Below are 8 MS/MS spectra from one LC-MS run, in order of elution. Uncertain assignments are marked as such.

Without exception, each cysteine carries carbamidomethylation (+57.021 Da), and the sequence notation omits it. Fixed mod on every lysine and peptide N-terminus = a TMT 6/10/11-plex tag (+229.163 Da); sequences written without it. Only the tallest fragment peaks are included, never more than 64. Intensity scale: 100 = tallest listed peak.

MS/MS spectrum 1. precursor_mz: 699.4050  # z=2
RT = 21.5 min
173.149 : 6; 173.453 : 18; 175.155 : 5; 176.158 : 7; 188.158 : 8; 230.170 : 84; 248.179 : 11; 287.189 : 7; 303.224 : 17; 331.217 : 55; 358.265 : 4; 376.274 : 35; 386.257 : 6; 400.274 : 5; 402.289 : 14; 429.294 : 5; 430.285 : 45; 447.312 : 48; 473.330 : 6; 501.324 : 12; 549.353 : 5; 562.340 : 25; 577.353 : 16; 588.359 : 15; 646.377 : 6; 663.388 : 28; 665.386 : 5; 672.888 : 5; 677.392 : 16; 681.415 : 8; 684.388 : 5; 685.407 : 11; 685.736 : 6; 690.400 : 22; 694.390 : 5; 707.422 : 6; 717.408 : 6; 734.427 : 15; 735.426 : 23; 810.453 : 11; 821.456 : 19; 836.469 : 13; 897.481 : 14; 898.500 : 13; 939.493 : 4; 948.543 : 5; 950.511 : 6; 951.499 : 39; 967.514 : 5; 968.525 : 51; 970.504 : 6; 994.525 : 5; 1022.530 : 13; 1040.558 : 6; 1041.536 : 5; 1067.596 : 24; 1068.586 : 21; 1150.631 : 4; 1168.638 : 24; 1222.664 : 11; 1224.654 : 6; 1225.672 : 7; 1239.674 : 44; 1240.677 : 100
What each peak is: 376.274 (y1 +K); 562.340 (y3 +GE); 663.388 (y4 +T); 810.453 (y5 +F); 897.481 (y6 +S); 968.525 (y7 +A); 1067.596 (y8 +V); 331.217 (b1 +T); 430.285 (b2 +V); 501.324 (b3 +A); 588.359 (b4 +S); 735.426 (b5 +F); 836.469 (b6 +T); 1022.530 (b8 +GE); 358.265 (y1-H2O); 950.511 (y7-H2O); 951.499 (y7-NH3); 717.408 (b5-H2O); 303.224 (a1); 402.289 (a2); 473.330 (a3); 690.400 (prec-H2O++); 230.170 (whole tag)
Peptide: TVASFTGEK
Certainty: 0.99
Mods: only the fixed ones

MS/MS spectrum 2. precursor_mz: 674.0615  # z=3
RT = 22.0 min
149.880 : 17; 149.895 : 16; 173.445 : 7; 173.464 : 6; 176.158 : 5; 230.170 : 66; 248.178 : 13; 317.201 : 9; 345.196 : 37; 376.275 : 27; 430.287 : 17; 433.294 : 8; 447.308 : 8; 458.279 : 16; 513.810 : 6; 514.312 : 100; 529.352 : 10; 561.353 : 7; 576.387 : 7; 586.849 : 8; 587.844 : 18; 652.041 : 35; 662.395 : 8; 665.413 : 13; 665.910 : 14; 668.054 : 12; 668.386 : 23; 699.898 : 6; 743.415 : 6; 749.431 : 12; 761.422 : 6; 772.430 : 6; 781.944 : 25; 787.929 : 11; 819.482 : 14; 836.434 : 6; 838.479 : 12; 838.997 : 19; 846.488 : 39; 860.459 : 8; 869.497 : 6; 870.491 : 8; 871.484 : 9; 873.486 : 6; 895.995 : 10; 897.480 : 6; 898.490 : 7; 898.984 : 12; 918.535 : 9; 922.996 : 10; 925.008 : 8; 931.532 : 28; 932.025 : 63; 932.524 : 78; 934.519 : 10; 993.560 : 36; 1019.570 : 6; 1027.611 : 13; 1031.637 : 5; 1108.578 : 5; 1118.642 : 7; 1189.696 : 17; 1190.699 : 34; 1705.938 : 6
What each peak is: 376.275 (y1 +K); 447.308 (y2 +A); 561.353 (y3 +N); 662.395 (y4 +T); 749.431 (y5 +S); 846.488 (y6 +P); 993.560 (y7 +F); 1108.578 (y8 +D); 781.944 (y10++ +PK); 838.479 (y11++ +L); 345.196 (b1 +D); 458.279 (b2 +L); 1027.611 (b5 +PKD); 514.312 (b5++); 587.844 (b6++ +F); 317.201 (a1); 430.287 (a2); 668.054 (prec-H2O+++); 668.386 (prec-NH3+++); 230.170 (whole tag)
Peptide: DLPKDFPSTNAK
Certainty: 0.99
Mods: only the fixed ones

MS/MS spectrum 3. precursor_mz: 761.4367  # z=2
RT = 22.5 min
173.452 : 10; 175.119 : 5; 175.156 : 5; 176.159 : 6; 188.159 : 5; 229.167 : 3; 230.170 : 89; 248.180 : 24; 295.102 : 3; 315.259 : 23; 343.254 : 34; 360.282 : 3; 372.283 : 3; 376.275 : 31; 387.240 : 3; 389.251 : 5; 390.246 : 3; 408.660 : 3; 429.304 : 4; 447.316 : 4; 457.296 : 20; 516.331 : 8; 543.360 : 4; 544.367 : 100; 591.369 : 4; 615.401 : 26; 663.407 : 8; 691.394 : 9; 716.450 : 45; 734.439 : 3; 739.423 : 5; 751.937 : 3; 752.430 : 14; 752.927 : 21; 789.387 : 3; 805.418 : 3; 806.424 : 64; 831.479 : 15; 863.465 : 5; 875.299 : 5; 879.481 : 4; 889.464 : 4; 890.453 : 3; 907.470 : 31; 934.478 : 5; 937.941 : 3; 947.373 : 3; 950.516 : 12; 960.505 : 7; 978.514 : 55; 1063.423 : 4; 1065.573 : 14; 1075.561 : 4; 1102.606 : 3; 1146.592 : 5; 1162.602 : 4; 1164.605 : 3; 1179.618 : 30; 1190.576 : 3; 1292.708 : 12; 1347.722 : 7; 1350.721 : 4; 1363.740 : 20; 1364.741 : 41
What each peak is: 376.275 (y1 +K); 447.316 (y2 +A); 544.367 (y3 +P); 615.401 (y4 +A); 716.450 (y5 +T); 831.479 (y6 +D); 1065.573 (y8 +SF); 1179.618 (y9 +N); 343.254 (b1 +I); 457.296 (b2 +N); 691.394 (b4 +SF); 806.424 (b5 +D); 907.470 (b6 +T); 978.514 (b7 +A); 1075.561 (b8 +P); 1146.592 (b9 +A); 1162.602 (y9-NH3); 889.464 (b6-H2O); 890.453 (b6-NH3); 960.505 (b7-H2O); 315.259 (a1); 429.304 (a2); 516.331 (a3); 879.481 (a6); 950.516 (a7); 752.430 (prec-H2O++); 752.927 (prec-NH3++); 230.170 (whole tag)
Peptide: INSFDTAPAK
Certainty: 0.99
Mods: only the fixed ones

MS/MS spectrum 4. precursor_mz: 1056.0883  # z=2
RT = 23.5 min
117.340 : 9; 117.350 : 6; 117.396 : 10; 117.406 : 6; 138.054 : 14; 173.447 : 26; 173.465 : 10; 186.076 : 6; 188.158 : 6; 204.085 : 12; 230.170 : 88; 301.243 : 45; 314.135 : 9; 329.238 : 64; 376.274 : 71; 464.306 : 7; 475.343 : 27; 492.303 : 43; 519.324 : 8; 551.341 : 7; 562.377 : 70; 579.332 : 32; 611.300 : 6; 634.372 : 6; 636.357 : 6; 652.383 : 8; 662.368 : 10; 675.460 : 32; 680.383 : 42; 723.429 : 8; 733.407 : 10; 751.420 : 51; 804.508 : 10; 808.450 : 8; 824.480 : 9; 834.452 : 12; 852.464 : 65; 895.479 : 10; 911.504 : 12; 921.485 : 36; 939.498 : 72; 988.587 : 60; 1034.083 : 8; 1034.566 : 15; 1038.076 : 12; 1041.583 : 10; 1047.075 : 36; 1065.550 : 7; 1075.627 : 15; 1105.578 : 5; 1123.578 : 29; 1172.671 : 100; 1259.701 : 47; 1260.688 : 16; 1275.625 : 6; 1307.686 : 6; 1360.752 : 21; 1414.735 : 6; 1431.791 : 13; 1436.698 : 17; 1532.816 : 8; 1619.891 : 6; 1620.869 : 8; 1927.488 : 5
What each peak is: 376.274 (y1 +K); 475.343 (y2 +V); 562.377 (y3 +S); 675.460 (y4 +I); 804.508 (y5 +E); 988.587 (y7 +PS); 1075.627 (y8 +S); 1172.671 (y9 +P); 1259.701 (y10 +S); 1360.752 (y11 +T); 1431.791 (y12 +A); 1532.816 (y13 +T); 1619.891 (y14 +S); 329.238 (b1 +V); 492.303 (b2 +Y); 579.332 (b3 +S); 680.383 (b4 +T); 751.420 (b5 +A); 852.464 (b6 +T); 939.498 (b7 +S); 1123.578 (b9 +PS); 1307.686 (b11 +PS); 1436.698 (b12 +E); 662.368 (b4-H2O); 733.407 (b5-H2O); 834.452 (b6-H2O); 921.485 (b7-H2O); 1105.578 (b9-H2O); 301.243 (a1); 464.306 (a2); 551.341 (a3); 652.383 (a4); 723.429 (a5); 911.504 (a7); 1047.075 (prec-H2O++); 314.135 (int PSE); 611.300 (int PSPSEI); 230.170 (whole tag)
Peptide: VYSTATSPSPSEISVK
Certainty: 0.50
Runners-up: VYSTATSPSPSELSVK (prob. 0.50)
I/L variants: identical fragment masses.

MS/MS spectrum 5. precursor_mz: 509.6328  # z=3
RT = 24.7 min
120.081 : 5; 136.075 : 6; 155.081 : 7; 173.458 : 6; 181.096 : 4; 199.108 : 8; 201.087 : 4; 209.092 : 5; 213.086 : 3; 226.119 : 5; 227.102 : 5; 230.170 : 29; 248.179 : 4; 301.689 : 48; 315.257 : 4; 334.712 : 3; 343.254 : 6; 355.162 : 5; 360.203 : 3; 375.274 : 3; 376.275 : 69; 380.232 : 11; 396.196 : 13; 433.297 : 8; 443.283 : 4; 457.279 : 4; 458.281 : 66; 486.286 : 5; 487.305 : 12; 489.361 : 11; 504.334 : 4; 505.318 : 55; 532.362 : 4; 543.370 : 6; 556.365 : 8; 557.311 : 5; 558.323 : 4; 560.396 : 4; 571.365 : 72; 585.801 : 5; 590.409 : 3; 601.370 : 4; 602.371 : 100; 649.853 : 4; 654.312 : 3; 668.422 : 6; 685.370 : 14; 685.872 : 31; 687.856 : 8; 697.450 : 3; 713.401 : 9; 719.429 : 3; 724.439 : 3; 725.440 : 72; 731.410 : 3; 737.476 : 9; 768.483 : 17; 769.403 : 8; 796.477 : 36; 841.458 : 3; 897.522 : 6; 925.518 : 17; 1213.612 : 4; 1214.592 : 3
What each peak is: 376.275 (y1 +K); 505.318 (y2 +E); 602.371 (y3 +P); 301.689 (y3++); 731.410 (y4 +E); 343.254 (b1 +I); 458.281 (b2 +D); 571.365 (b3 +L); 668.422 (b4 +P); 725.440 (b5 +G); 796.477 (b6 +A); 925.518 (b7 +E); 487.305 (y2-H2O); 713.401 (y4-H2O); 841.458 (y6-H2O); 315.257 (a1); 543.370 (a3); 768.483 (a6); 897.522 (a7); 155.081 (int PG); 199.108 (int EP-CO); 201.087 (int AE); 209.092 (int EP-H2O); 226.119 (int PGA); 227.102 (int EP); 355.162 (int PGAE); 230.170 (whole tag)
Peptide: IDLPGAEPEK
Certainty: 0.99
Mods: only the fixed ones; Protein match: Translation factor GUF1 homolog, chloroplastic (At5g08650, Q9FNM5)

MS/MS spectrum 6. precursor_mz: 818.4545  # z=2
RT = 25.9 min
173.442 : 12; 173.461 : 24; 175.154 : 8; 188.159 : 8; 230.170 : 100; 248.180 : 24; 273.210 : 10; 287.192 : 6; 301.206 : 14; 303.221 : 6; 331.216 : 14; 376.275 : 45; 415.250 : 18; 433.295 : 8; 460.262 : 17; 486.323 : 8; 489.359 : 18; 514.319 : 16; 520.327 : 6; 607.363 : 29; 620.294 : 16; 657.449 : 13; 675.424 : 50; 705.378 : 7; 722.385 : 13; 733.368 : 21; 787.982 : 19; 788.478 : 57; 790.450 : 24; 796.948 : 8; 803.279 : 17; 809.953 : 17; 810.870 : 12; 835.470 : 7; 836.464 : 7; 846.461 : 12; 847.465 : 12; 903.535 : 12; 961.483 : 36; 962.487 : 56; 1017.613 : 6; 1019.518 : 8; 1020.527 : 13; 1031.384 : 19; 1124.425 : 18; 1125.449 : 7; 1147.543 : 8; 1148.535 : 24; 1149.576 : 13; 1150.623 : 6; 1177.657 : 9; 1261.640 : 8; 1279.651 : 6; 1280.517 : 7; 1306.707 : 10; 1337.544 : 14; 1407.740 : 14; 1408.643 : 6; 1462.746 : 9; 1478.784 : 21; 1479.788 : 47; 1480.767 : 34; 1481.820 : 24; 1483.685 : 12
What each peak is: 376.275 (y1 +K); 489.359 (y2 +L); 675.424 (y4 +GE); 790.450 (y5 +D); 903.535 (y6 +I); 331.216 (b1 +T); 460.262 (b2 +E); 620.294 (b3 +C); 733.368 (b4 +L); 846.461 (b5 +I); 961.483 (b6 +D); 1147.543 (b8 +GE); 303.221 (a1); 705.378 (a4); 809.953 (prec-NH3++); 230.170 (whole tag); 847.465 (b5 M+1)
Peptide: TECLIDGELK
Certainty: 0.99
Mods: only the fixed ones

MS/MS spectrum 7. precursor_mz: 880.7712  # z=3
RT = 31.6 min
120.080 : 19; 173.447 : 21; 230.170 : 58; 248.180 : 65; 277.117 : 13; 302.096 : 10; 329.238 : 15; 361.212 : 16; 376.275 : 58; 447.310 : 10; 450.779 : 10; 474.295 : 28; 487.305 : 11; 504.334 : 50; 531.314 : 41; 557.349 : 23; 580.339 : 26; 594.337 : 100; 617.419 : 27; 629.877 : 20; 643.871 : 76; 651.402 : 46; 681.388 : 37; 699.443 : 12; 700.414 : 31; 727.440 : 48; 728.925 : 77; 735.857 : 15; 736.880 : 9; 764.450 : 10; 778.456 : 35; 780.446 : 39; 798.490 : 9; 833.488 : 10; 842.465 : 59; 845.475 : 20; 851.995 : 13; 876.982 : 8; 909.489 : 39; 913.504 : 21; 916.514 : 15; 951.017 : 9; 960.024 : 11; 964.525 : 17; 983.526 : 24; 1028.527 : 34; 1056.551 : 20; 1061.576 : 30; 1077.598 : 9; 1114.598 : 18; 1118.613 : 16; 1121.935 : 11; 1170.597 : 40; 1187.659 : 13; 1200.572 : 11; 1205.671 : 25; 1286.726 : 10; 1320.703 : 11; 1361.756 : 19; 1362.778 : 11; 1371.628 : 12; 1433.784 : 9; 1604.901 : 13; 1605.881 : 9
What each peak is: 376.275 (y1 +K); 504.334 (y2 +Q); 651.402 (y3 +F); 780.446 (y4 +E); 909.489 (y5 +E); 1056.551 (y6 +F); 1170.597 (y7 +N); 361.212 (b1 +M); 474.295 (b2 +I); 531.314 (b3 +G); 727.440 (b5 +PV); 842.465 (b6 +D); 913.504 (b7 +A); 1028.527 (b8 +D); 1200.572 (b10 +GD); 1371.628 (b12 +GN); 487.305 (y2-NH3); 699.443 (a5); 302.096 (int DAD); 120.080 (imm(F)); 230.170 (whole tag)
Peptide: MIGPVDADGDGNVNFEEFQK
Certainty: 0.99
Mods: only the fixed ones; Protein match: Probable calcium-binding protein CML27 (CML27, Q9LE22)

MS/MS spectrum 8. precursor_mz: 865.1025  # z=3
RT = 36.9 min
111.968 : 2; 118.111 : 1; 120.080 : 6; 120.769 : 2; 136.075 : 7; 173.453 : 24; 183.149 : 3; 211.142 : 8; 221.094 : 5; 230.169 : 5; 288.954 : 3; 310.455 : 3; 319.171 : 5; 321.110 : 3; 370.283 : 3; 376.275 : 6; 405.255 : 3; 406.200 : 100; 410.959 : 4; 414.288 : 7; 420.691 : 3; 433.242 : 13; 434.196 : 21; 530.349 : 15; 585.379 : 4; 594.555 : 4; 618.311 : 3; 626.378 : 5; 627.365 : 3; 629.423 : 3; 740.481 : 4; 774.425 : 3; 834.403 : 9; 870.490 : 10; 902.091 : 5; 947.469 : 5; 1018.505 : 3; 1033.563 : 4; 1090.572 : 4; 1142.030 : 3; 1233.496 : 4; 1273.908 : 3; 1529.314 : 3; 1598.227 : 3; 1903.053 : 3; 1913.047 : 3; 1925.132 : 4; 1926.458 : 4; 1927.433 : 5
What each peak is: 319.171 (y3 +SGR); 434.196 (y4 +D); 618.311 (y6 +IA); 834.403 (y8 +TD); 947.469 (y9 +I); 1018.505 (y10 +A); 414.288 (b2 +AI); 626.378 (b4 +PD); 870.490 (b6 +PF); 1033.563 (b7 +Y); 1090.572 (b8 +G); 120.080 (imm(F)); 136.075 (imm(Y)); 230.169 (whole tag)
Peptide: AIPDPFYGLENEAITDIADSGR
Certainty: 0.99
Mods: only the fixed ones

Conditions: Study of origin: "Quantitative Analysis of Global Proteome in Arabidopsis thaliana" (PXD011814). Derived from Arabidopsis thaliana. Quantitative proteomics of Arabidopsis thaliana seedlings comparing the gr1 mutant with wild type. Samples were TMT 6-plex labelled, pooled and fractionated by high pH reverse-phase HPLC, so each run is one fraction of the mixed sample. Liquid nitrogen grinding, urea lysis, TCA precipitation, trypsin digestion, TMT 6-plex labelling, high pH RP-HPLC into 18 fractions, nanoLC-MS/MS on Q Exactive with EASY-nLC 1000. Recorded for this sample: material: seedling. Digestion enzyme: trypsin. Instrument used: Q Exactive. Fragmentation used: HCD.